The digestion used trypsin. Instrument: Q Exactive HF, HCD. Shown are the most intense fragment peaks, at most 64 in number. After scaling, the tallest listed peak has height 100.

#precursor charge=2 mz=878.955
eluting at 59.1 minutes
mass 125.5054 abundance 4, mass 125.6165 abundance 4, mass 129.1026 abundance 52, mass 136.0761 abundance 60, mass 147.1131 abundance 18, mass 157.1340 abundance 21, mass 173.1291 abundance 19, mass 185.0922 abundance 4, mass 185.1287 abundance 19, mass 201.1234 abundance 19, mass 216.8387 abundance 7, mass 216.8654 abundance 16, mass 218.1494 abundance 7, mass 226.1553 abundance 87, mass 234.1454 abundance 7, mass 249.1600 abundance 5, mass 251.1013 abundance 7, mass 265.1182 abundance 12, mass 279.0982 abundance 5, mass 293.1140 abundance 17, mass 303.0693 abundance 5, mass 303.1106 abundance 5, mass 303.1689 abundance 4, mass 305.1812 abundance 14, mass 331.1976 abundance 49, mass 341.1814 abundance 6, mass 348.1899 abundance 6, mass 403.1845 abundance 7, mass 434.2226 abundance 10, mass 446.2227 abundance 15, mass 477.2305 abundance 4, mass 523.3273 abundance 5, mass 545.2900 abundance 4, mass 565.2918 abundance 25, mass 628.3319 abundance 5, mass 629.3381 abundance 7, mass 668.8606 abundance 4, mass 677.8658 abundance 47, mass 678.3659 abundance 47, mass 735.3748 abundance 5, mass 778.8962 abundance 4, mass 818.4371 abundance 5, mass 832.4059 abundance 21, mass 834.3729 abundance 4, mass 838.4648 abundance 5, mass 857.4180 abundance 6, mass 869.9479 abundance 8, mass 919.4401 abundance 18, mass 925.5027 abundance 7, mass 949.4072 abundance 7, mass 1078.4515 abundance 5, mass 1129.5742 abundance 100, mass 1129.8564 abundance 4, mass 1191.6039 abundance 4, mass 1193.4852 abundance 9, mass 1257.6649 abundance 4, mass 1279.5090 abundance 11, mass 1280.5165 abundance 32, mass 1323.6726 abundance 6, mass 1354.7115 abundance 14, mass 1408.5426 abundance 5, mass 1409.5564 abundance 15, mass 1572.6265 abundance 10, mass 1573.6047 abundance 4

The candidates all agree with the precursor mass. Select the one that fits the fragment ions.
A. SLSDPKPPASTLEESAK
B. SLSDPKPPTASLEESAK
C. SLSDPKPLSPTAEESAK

Answer: C, SLSDPKPLSPTAEESAK.

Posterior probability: 99%
Assignments: 129.1026 y1-H2O, 147.1131 y1, 173.1291 a2, 201.1234 b2, 218.1494 y2, 305.1812 y3, 341.1814 internal-DPK, 403.1845 b4, 434.2226 y4, 523.3273 internal-PKPLS, 565.2918 y11^2, 628.3319 b6, 629.3381 y12^2, 668.8606 y13-H2O^2, 677.8658 y13^2, 678.3659 y13^2 isotope, 735.3748 y14^2, 778.8962 y15^2, 832.4059 y8, 838.4648 b8, 869.9479 prec-H2O^2, 919.4401 y9, 925.5027 b9, 1129.5742 y11, 1257.6649 y12, 1323.6726 b13, 1354.7115 y13
Probably co-isolated: ALYESDENC(cam)EVDPSK (2+, m/z 878.38): 185.1287 b2, 234.1454 y2, 331.1976 y3, 348.1899 b3, 446.2227 y4, 545.2900 y5, 1279.5090 y11